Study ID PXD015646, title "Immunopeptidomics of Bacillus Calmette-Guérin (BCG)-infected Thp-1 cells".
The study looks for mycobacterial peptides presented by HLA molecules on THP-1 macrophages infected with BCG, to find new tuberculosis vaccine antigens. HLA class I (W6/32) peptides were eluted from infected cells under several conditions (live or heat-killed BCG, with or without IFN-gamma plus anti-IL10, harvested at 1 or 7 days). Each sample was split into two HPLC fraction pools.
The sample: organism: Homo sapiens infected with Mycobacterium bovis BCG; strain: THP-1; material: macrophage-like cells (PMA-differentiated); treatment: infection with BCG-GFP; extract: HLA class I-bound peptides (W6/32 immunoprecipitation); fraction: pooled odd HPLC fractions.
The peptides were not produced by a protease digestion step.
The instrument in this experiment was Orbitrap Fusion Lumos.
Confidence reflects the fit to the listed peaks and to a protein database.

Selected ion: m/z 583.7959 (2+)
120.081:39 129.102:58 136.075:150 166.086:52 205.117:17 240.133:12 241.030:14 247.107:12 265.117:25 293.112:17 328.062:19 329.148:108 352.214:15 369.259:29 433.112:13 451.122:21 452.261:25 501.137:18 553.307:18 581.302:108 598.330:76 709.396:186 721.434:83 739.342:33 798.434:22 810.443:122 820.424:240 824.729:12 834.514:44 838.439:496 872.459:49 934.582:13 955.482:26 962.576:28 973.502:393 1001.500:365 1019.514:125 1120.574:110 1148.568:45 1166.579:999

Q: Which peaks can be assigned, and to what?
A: 166.086 y1, 329.148 y2, 452.261 b4, 581.302 b5, 709.396 b6, 838.439 b7, 1001.500 b8, 820.424 b7-H2O, 553.307 a5, 810.443 a7, 973.502 a8, 1166.579 precursor, 265.117 internal EY-CO, 293.112 internal EY, 120.081 F immonium, 136.075 Y immonium

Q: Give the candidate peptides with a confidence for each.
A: (pyro)-QARLEKEYF
How sure: 99%

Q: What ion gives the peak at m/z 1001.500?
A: m/z 1001.500 is identified as b8, representing the first 8 residues (QARLEKEY), charge 1+.

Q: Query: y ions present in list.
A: y1 and y2.

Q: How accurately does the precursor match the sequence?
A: With a calculated m/z of 583.7957, the error comes to +0.4 ppm.